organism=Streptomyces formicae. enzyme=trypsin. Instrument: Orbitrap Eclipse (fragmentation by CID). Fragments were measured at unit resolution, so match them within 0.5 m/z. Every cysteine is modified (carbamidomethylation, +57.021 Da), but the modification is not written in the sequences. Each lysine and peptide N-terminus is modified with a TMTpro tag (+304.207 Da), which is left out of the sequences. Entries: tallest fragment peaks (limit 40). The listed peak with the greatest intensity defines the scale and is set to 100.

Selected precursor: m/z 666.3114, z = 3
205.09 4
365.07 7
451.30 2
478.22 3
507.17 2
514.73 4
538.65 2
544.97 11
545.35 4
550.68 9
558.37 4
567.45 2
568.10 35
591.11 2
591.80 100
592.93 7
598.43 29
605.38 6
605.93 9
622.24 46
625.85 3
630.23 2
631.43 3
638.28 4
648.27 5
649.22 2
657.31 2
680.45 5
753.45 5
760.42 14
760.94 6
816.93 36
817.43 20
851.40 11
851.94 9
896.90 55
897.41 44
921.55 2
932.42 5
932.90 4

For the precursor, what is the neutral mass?
Computed: 1995.912 Da. Method: (m/z − 1.00728) × 3.

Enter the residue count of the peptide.
15 residues long.

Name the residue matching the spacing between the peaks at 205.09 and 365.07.
A difference of 159.98 is observed; it matches cysteine (C) with carbamidomethylation, residue mass 160.03.

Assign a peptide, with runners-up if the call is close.
  VYADPAGHPFCLCAD | 99%

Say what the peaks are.
896.90 is b13++; 816.93 is b12++; 760.42 is b11++; 365.07 is y3; 932.42 is b14++; 753.45 is b4; 558.37 is b8++; 205.09 is y2; 478.22 is y4; 567.45 is b2; 921.55 is b6